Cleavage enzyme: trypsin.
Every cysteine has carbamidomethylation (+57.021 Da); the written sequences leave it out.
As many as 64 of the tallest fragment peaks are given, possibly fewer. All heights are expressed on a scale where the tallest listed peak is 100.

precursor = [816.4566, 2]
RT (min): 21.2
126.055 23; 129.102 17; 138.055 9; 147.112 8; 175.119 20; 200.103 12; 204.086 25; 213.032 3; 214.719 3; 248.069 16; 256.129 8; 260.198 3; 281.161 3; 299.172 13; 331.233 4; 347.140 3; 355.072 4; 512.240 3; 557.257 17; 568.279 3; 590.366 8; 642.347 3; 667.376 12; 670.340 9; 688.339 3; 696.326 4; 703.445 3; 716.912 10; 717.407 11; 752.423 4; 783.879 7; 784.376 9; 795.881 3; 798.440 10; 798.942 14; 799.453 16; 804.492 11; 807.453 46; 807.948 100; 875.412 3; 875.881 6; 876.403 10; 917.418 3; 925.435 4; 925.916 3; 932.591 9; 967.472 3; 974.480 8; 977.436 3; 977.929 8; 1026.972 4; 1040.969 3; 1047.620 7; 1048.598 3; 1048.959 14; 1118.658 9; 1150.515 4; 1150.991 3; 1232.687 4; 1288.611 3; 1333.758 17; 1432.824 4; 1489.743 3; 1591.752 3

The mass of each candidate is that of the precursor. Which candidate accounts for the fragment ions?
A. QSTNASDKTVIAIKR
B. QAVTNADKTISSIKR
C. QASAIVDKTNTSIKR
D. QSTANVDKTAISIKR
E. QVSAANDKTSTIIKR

The answer is B. Ion matches (b and y): 2 for A, 15 for B, 5 for C, 2 for D and 2 for E.

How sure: 0.99
Annotated peaks: precursor-NH3++ at 807.95; precursor-H2O++ at 807.45; y1 at 175.12; y12 at 1333.76; b3 at 299.17; b2 at 200.10; y12++ at 667.38; y7 at 804.49; y13++ M+1 at 717.41; y13++ at 716.91; y8 at 932.59; y10 at 1118.66; y5 at 590.37; y9 at 1047.62; y11 at 1232.69; y14++ at 752.42; y13 at 1432.82; y6 at 703.45; b6-NH3 at 568.28; b3-H2O at 281.16